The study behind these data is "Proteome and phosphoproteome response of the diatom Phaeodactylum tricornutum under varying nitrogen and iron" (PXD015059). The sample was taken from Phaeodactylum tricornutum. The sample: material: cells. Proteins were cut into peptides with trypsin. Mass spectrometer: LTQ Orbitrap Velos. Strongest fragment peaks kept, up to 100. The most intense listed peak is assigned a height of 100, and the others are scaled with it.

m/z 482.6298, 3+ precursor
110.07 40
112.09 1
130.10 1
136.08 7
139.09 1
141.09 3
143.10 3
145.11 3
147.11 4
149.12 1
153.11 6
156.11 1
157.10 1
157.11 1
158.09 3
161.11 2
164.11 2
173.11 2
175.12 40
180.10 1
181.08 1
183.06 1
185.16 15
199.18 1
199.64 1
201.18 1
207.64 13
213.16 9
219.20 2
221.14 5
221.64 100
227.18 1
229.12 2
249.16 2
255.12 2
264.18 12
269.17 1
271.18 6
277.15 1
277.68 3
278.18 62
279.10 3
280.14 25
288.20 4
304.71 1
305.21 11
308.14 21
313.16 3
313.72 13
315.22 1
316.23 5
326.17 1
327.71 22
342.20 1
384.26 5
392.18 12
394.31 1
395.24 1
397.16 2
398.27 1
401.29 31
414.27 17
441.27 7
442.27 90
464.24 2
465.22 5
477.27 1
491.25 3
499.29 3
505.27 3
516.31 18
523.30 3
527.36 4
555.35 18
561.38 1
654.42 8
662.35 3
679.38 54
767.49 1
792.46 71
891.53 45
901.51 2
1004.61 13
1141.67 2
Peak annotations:
m/z 175.12: y1
m/z 288.20: y2
m/z 401.29: y3
m/z 516.31: y4
m/z 679.38: y5
m/z 792.46: y6
m/z 891.53: y7
m/z 1004.61: y8
m/z 442.27: b1
m/z 221.64: b1++
m/z 555.35: b2
m/z 278.18: b2++
m/z 654.42: b3
m/z 327.71: b3++
m/z 384.26: b4++
m/z 523.30: b6++
m/z 158.09: y1-NH3
m/z 271.18: y2-NH3
m/z 499.29: y4-NH3
m/z 662.35: y5-NH3
m/z 269.17: b2-H2O++
m/z 414.27: a1
m/z 527.36: a2
m/z 185.16: int LV-CO
m/z 199.18: int LL-CO
m/z 213.16: int LV
m/z 227.18: int LL
m/z 229.12: int DL
m/z 277.15: int IY
m/z 279.10: int YD
m/z 342.20: int DLL
m/z 392.18: int IYD
m/z 491.25: int VIYD
m/z 505.27: int IYDL
m/z 110.07: Imm-H
m/z 112.09: Imm-R-NH3
m/z 136.08: Imm-Y
m/z 305.21: intact tag
Match: [+304.2054]-HLVIYDLLR
Reliability: very strong, 99%
PTMs: an iTRAQ 8-plex tag on the N-terminus
Molecular formula: C61[13C]7H112N17[15N]O16
Theoretical neutral mass: 1444.8709 Da
Mass error: -2.3 ppm
Explained intensity: 81%
From protein: Protein translocase subunit SecA (secA, A0T0G5)
Protein's organism: Phaeodactylum tricornutum
Measured neutral mass: 1444.868 Da
Residues the ladder does not order: none